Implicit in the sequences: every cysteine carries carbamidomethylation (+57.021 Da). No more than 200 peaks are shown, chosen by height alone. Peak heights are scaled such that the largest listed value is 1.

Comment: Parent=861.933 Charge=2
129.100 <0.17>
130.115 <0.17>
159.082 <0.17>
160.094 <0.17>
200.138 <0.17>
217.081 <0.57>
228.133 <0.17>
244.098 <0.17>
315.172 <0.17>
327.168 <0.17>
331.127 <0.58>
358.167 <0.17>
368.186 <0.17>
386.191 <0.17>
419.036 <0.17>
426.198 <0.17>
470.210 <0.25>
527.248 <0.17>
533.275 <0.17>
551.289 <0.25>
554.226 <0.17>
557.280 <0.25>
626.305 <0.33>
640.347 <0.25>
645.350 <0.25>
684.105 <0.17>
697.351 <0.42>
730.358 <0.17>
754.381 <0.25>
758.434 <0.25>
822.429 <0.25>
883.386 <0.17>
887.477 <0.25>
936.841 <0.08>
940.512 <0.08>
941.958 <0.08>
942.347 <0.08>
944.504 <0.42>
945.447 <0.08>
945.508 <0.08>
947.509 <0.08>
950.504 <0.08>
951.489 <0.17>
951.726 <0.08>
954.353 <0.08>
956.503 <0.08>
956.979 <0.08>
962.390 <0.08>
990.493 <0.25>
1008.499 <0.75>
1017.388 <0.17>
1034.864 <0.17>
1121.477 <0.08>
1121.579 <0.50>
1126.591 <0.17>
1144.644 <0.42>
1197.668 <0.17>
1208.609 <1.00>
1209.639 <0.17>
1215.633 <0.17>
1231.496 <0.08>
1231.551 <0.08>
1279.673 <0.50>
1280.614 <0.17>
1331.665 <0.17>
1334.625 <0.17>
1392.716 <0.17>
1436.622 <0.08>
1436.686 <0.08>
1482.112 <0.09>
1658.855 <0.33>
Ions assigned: 551.29 [y_4], 822.43 [y_7], 951.49 [y_8], 1008.50 [y_9], 1121.58 [y_10], 1208.61 [y_11], 1279.67 [y_12], 1392.72 [y_13], 217.08 [b_2], 331.13 [b_3], 129.10 [y_1-H2O], 533.28 [y_4-H2O], 758.43 [y_7-CH4SO], 887.48 [y_8-CH4SO], 944.50 [y_9-CH4SO], 990.49 [y_9-H2O], 426.20 [b_4-H2O], 697.35 [b_7-H2O], 754.38 [b_8-H2O], 945.51 [y_9-CH4SO isotope]
ID: SENIASLGESLAM(ox)KEK
Estimated confidence: secure
Also possible: none in contention
Modified residues: oxidation on M13
Molecular formula: C71H123N19O28S
Theoretical neutral mass: 1721.8506 Da
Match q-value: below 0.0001
Protein: Testis specific 10 (TSGA10, A0A8D1HWX1)

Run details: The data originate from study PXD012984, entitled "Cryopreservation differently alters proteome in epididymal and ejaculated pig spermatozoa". The material is from Sus scrofa domesticus. Sperm pellets extracted in urea/thiourea/CHAPS buffer, cleaned by 1D SDS-PAGE, in-gel trypsin digestion; nanoLC C18 180 min gradient on TripleTOF 5600, data-dependent acquisition for the spectral library and SWATH for quantification. The sample: material: spermatozoa. Digestion was done with trypsin. The data come from TripleTOF 5600.